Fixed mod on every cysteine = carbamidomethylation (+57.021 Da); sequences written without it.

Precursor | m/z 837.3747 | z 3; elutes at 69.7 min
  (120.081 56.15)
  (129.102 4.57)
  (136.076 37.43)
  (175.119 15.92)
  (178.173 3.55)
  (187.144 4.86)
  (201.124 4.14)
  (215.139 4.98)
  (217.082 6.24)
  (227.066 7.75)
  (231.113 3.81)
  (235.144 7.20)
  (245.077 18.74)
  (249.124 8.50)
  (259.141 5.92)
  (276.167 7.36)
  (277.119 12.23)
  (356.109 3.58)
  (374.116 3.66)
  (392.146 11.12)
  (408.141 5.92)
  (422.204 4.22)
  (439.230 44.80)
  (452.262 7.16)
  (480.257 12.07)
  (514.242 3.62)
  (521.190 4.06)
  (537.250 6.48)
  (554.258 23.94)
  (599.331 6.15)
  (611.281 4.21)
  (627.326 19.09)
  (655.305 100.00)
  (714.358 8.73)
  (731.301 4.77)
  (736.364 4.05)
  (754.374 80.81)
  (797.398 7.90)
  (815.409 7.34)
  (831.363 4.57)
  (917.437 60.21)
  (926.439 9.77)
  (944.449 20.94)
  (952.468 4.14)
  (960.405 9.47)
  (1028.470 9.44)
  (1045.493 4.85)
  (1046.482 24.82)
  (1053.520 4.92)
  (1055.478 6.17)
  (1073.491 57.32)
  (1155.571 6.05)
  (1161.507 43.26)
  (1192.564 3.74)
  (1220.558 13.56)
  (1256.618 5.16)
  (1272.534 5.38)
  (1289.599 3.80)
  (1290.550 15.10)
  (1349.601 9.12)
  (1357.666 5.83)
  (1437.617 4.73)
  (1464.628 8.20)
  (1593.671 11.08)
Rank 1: ITQHFSTEEFEDEYVTDYTR
Confidence: high, 99%
Calculated monoisotopic mass: 2509.0921 Da
Mass error: +4.0 ppm
Share of listed intensity explained: 92%
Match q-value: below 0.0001
From protein: Protein piccolo (Pclo, Q9QYX7)
Protein's organism: Mus musculus
Labelled peaks: 120.081 is immonium F, 136.076 is immonium Y, 175.119 is y1, 187.144 is a2, 201.124 is internal VT, 215.139 is b2, 217.082 is internal TD, 227.066 is internal ED-H2O, 245.077 is internal ED, 249.124 is internal EF-CO, 259.141 is y2-NH3, 276.167 is y2, 277.119 is internal EF, 392.146 is internal FED, 408.141 is internal DEY, 422.204 is y3-NH3, 439.230 is y3, 452.262 is a4, 480.257 is b4, 514.242 is internal TQHF, 521.190 is internal EFED, 537.250 is b9++, 554.258 is y4, 599.331 is a5, 627.326 is b5, 655.305 is y5, 714.358 is b6, 736.364 is y6-H2O, 754.374 is y6, 797.398 is b7-H2O, 815.409 is b7, 831.363 is prec-H2O+++, 917.437 is y7, 926.439 is b8-H2O, 944.449 is b8, 1028.470 is y8-H2O, 1045.493 is a9, 1046.482 is y8, 1055.478 is b9-H2O, 1073.491 is b9, 1161.507 is y9, 1192.564 is a10, 1220.558 is b10, 1272.534 is y10-H2O, 1290.550 is y10, 1349.601 is b11, 1437.617 is y11, 1464.628 is b12, 1593.671 is b13

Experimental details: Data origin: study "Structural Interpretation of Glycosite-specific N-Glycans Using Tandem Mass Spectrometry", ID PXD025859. The sample: organism: Mus musculus; material: brain; treatment: untreated; extract: MAX glycopeptide enrichment. Digestion of the proteins employed trypsin. Peptides were fragmented with HCD and the spectra were recorded on Orbitrap Fusion Lumos.